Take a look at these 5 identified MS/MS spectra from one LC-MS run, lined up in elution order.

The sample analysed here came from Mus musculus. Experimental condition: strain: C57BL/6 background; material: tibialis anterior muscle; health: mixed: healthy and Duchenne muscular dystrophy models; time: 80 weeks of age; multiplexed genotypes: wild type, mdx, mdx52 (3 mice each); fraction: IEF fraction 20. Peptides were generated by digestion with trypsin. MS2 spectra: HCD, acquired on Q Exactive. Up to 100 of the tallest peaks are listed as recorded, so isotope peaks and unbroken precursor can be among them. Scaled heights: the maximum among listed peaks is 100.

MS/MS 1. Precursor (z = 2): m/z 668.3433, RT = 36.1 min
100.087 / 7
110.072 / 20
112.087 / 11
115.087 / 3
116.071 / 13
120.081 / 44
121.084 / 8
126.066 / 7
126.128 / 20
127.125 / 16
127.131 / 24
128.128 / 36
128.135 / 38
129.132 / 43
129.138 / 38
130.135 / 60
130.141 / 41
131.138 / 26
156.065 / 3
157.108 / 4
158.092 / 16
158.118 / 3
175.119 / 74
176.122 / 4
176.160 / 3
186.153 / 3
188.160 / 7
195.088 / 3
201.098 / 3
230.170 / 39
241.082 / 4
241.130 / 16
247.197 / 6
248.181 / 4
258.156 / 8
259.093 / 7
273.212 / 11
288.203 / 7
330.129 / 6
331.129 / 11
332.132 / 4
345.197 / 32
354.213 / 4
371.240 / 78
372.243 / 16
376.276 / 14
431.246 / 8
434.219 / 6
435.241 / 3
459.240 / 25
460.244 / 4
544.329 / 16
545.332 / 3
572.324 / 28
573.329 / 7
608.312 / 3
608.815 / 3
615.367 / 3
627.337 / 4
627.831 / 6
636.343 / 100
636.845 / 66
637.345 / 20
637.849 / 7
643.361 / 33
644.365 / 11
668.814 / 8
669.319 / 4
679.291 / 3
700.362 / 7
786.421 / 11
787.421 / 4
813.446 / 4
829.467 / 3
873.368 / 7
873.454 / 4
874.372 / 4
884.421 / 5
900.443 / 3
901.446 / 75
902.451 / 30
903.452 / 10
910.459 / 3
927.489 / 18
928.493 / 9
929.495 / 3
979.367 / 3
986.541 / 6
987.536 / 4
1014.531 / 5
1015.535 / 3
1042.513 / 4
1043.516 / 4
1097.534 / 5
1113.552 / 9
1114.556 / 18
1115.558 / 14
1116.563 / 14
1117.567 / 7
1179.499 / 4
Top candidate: (+229.16)-DNLAE(+14.02)DIM(+15.99)R, 90%
Precursor mass error: +1.3 ppm; Matched intensity: 77%; Source protein: Vimentin (Vim, P20152)
Peak identities: Imm-R-NH3 (112.087); reporter (126.128); reporter (127.125); reporter (127.131); reporter (128.128); reporter (128.135); reporter (129.132); reporter (129.138); reporter (130.135); reporter (130.141); reporter (131.138); y1-H2O (157.108); y1-NH3 (158.092); y1 (175.119); y1 13C (176.122); tag ion (230.170); y2-CH4SO (258.156); internal-AE(+14.02)D (330.129); b1 (345.197); y3-CH4SO (371.240); y3-CH4SO 13C (372.243); a2 (431.246); y3 (435.241); b2 (459.240); b2 13C (460.244); a3 (544.329); a3 13C (545.332); b3 (572.324); b3 13C (573.329); a4 (615.367); precursor-CH4SO++ (636.343); precursor-CH4SO++ 13C (636.845); precursor-CH4SO++ 13C2 (637.345); precursor-CH4SO++ 13C3 (637.849); b4 (643.361); b4 13C (644.365); y6-CH4SO (700.362); b5 (786.421); b5 13C (787.421); y7-CH4SO (813.446); a6 (873.454); b6-NH3 (884.421); b6 (901.446); b6 13C (902.451); b6 13C2 (903.452); y8-CH4SO (927.489); y8-CH4SO 13C (928.493); y8-CH4SO 13C2 (929.495); a7 (986.541); a7 13C (987.536); b7 (1014.531); b7 13C (1015.535)

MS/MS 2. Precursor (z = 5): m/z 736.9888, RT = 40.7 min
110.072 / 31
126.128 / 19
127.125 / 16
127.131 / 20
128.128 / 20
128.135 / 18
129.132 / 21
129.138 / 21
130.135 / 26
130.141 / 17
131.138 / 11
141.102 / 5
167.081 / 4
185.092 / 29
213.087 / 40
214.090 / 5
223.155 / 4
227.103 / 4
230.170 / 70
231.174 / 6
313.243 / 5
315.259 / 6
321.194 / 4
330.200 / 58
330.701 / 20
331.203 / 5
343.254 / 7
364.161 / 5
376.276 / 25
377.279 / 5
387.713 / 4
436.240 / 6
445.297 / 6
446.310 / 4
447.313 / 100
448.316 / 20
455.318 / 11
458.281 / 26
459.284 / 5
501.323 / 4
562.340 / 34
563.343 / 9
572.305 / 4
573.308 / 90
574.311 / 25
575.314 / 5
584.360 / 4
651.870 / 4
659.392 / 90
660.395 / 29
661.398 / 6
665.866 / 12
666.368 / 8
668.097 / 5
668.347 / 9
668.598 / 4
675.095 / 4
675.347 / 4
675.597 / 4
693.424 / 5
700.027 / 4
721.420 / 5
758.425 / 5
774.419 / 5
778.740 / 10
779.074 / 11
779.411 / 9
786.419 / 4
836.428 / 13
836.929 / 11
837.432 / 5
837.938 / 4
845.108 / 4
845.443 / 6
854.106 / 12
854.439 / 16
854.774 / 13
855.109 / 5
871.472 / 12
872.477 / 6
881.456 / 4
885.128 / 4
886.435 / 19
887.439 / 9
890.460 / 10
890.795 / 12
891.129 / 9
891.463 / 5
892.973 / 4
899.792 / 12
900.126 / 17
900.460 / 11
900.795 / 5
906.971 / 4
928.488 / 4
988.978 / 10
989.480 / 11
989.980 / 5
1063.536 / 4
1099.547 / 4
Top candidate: (+229.16)-IDDPTDSK(+229.16)PEDW(+3.99)DK(+229.16)PEHIPDPDAK(+229.16), 85%
Precursor mass error: +1.3 ppm; Matched intensity: 89%; Source protein: Calreticulin (Calr, P14211)
Peak identities: Imm-H (110.072); reporter (126.128); reporter (127.125); reporter (127.131); reporter (128.128); reporter (128.135); reporter (129.132); reporter (129.138); reporter (130.135); reporter (130.141); reporter (131.138); internal-DP-CO (185.092); internal-DP (213.087); internal-DP 13C (214.090); internal-PE (227.103); tag ion (230.170); tag ion 13C (231.174); a1 (315.259); y4-H2O++ (321.194); y4++ (330.200); y4++ 13C (330.701); y4++ 13C2 (331.203); b1 (343.254); internal-PEH (364.161); y1 (376.276); y1 13C (377.279); y5++ (387.713); y6++ (436.240); internal-SK(+229.16) (445.297); y2 (447.313); y2 13C (448.316); internal-K(+229.16)P (455.318); b2 (458.281); b2 13C (459.284); y3 (562.340); y3 13C (563.343); b3 (573.308); b3 13C (574.311); b3 13C2 (575.314); internal-K(+229.16)PE (584.360); y4 (659.392); y4 13C (660.395); y4 13C2 (661.398); b8++ (665.866); b8++ 13C (666.368); internal-K(+229.16)PEH (721.420); internal-PTDSK(+229.16) (758.425); y5 (774.419); b14+++ (778.740); b14+++ 13C (779.074); b14+++ 13C2 (779.411); b11++ (836.428); b11++ 13C (836.929); b11++ 13C2 (837.432); b11++ 13C3 (837.938); b16+++ (854.106); b16+++ 13C (854.439); b16+++ 13C2 (854.774); b16+++ 13C3 (855.109); y6 (871.472); y6 13C (872.477); b6 (886.435); b6 13C (887.439); b17+++ (899.792); b17+++ 13C (900.126); b17+++ 13C2 (900.460); b17+++ 13C3 (900.795); b13++ (988.978); b13++ 13C (989.480); b13++ 13C2 (989.980)

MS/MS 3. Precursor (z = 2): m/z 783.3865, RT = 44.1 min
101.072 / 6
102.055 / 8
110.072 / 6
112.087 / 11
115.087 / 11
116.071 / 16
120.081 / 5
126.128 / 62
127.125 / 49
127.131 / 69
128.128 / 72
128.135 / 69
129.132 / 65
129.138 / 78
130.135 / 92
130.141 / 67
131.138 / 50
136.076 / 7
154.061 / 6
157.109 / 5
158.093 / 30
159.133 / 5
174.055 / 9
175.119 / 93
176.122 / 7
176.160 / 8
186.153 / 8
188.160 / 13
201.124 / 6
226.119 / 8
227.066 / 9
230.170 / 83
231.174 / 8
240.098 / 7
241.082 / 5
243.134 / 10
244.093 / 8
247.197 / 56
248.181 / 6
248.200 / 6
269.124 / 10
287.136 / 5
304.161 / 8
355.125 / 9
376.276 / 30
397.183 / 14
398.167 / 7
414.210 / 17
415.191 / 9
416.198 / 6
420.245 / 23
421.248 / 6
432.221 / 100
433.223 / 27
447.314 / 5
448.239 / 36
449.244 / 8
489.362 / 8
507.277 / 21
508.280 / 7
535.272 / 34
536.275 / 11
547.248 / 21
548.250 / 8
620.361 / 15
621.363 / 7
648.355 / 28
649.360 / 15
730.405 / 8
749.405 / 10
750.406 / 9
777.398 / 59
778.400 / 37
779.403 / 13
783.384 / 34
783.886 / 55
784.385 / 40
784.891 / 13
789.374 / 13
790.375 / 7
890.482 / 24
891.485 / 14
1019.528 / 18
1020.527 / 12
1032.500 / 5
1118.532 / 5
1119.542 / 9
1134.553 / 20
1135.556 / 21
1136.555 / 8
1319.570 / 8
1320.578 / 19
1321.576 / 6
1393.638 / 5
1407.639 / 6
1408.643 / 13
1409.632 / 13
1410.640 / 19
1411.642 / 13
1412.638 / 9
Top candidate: (+229.16)-W(+31.99)SLELEDQER, 90%
Precursor mass error: +0.8 ppm; Matched intensity: 81%; Source protein: Nuclear pore glycoprotein p62 (Nup62, Q63850)
Peak identities: Imm-Q (101.072); Imm-E (102.055); Imm-R-NH3 (112.087); reporter (126.128); reporter (127.125); reporter (127.131); reporter (128.128); reporter (128.135); reporter (129.132); reporter (129.138); reporter (130.135); reporter (130.141); reporter (131.138); y1-H2O (157.109); y1-NH3 (158.093); y1 (175.119); y1 13C (176.122); internal-SL (201.124); tag ion (230.170); tag ion 13C (231.174); internal-LE (243.134); internal-DQ (244.093); y2-NH3 (287.136); y2 (304.161); y3-H2O (414.210); y3-NH3 (415.191); a1 (420.245); a1 13C (421.248); y3 (432.221); y3 13C (433.223); b1 (448.239); b1 13C (449.244); a2 (507.277); a2 13C (508.280); b2 (535.272); b2 13C (536.275); y4 (547.248); y4 13C (548.250); a3 (620.361); a3 13C (621.363); b3 (648.355); b3 13C (649.360); a4 (749.405); a4 13C (750.406); b4 (777.398); b4 13C (778.400); b4 13C2 (779.403); precursor++ (783.384); precursor++ 13C (783.886); precursor++ 13C2 (784.385); precursor++ 13C3 (784.891); y6 (789.374); y6 13C (790.375); b5 (890.482); b5 13C (891.485); b6 (1019.528); b6 13C (1020.527); y9 (1118.532); b7 (1134.553); b7 13C (1135.556); b7 13C2 (1136.555)

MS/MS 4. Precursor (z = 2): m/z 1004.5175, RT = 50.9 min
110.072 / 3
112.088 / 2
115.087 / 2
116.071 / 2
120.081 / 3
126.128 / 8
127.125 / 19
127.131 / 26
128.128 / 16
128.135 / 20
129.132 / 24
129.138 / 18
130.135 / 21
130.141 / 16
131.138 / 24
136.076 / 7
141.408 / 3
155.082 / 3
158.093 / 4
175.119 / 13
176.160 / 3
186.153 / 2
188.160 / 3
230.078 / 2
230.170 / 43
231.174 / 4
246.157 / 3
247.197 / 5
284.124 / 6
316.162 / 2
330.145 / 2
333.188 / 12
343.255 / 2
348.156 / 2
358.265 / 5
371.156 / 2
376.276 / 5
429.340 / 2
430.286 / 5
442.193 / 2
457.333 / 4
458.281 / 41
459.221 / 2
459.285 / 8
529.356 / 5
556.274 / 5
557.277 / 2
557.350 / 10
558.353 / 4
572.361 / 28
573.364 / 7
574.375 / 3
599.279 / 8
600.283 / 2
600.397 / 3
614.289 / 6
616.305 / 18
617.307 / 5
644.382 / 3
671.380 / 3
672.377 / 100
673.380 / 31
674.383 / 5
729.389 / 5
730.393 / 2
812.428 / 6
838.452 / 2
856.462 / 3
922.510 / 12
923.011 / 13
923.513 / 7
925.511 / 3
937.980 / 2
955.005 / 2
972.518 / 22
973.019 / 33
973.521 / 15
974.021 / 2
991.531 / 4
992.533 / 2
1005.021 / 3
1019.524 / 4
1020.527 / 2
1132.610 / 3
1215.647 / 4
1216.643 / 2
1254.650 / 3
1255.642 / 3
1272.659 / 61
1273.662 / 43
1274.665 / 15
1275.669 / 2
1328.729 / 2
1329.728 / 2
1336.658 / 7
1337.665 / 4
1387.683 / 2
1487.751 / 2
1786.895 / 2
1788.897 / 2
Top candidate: (+229.16)-K(+100.02)VDPSYLM(+15.99)LPGESAR, 90%
Precursor mass error: +0.9 ppm; Matched intensity: 83%; Source protein: Titin (Ttn, A2ASS6)
Peak identities: Imm-R-NH3 (112.088); reporter (126.128); reporter (127.125); reporter (127.131); reporter (128.128); reporter (128.135); reporter (129.132); reporter (129.138); reporter (130.135); reporter (130.141); reporter (131.138); Imm-Y (136.076); internal-PG (155.082); y1-NH3 (158.093); y1 (175.119); tag ion (230.170); tag ion 13C (231.174); y2 (246.157); internal-PGE (284.124); y3-NH3 (316.162); internal-PSY-H2O (330.145); y3 (333.188); internal-PSY (348.156); internal-PGES (371.156); a1 (430.286); internal-PGESA (442.193); b1 (458.281); b1 13C (459.285); a2 (529.356); b2 (557.350); b2 13C (558.353); y6-NH3 (599.279); y6-NH3 13C (600.283); y6 (616.305); y6 13C (617.307); a3 (644.382); b3 (672.377); b3 13C (673.380); b3 13C2 (674.383); y7 (729.389); y7 13C (730.393); y8-CH4SO (812.428); b5-H2O (838.452); b5 (856.462); y9-CH4SO (925.511); precursor-CH4SO++ (972.518); precursor-CH4SO++ 13C (973.019); precursor-CH4SO++ 13C2 (973.521); precursor-CH4SO++ 13C3 (974.021); a6 (991.531); a6 13C (992.533); b6 (1019.524); b6 13C (1020.527); b7 (1132.610); b8-CH4SO (1215.647); b8-CH4SO 13C (1216.643); y12-CH4SO (1272.659); y12-CH4SO 13C (1273.662); y12-CH4SO 13C2 (1274.665); y12-CH4SO 13C3 (1275.669); b9-CH4SO (1328.729); b9-CH4SO 13C (1329.728); y12 (1336.658); y12 13C (1337.665); y13-CH4SO (1387.683)

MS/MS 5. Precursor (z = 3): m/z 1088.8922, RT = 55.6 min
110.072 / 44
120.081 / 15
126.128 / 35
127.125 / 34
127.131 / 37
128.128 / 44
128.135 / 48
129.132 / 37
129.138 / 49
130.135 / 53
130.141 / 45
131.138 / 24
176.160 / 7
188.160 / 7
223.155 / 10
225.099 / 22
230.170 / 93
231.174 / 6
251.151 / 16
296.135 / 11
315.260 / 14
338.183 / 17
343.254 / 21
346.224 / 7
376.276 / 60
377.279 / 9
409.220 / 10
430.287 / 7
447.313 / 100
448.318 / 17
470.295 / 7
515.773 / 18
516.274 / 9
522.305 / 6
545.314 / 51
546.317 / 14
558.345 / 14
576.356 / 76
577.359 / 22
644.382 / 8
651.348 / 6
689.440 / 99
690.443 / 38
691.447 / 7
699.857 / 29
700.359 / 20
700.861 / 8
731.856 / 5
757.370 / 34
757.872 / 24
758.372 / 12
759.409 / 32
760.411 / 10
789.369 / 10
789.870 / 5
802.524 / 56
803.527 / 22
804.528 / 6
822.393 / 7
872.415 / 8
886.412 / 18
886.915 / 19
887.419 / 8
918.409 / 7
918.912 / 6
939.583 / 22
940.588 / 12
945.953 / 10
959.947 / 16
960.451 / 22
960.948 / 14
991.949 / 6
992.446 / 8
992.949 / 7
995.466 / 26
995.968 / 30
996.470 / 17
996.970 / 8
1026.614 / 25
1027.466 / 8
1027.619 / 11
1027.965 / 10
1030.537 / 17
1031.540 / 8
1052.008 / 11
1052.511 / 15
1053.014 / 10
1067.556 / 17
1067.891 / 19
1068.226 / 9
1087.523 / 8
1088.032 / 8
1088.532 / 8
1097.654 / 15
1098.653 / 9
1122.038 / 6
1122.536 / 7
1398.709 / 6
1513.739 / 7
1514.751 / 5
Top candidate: (+229.16)-LSDVDRDGM(+15.99)LDDEEFALASHLIEAK(+229.16) as its M+1 isotope, 99%
Matched intensity: 77%; Source protein: EH domain-containing protein 2 (Ehd2, Q8BH64)
Peak identities: Imm-H (110.072); Imm-F (120.081); reporter (126.128); reporter (127.125); reporter (127.131); reporter (128.128); reporter (128.135); reporter (129.132); reporter (129.138); reporter (130.135); reporter (130.141); reporter (131.138); internal-HL-CO (223.155); internal-SH (225.099); tag ion (230.170); tag ion 13C (231.174); internal-HL (251.151); internal-ASH (296.135); a1 (315.260); internal-SHL (338.183); b1 (343.254); y1 (376.276); y1 13C (377.279); internal-LASH (409.220); b2 (430.287); y2 (447.313); y2 13C (448.318); y6++ (470.295); b7++ (515.773); b7++ 13C (516.274); b3 (545.314); b3 13C (546.317); y3-H2O (558.345); y3 (576.356); y3 13C (577.359); b4 (644.382); y4 (689.440); y4 13C (690.443); y4 13C2 (691.447); b11++ (731.856); b5 (759.409); b5 13C (760.411); b12++ (789.369); b12++ 13C (789.870); y5 (802.524); y5 13C (803.527); y5 13C2 (804.528); b14++ (918.409); b14++ 13C (918.912); y6 (939.583); y6 13C (940.588); b15++ (991.949); b15++ 13C (992.446); b15++ 13C2 (992.949); y7 (1026.614); b16++ (1027.466); y7 13C (1027.619); b16++ 13C (1027.965); b7 (1030.537); b7 13C (1031.540); y8 (1097.654); y8 13C (1098.653); b11-CH4SO (1398.709); b12-CH4SO (1513.739); b12-CH4SO 13C (1514.751)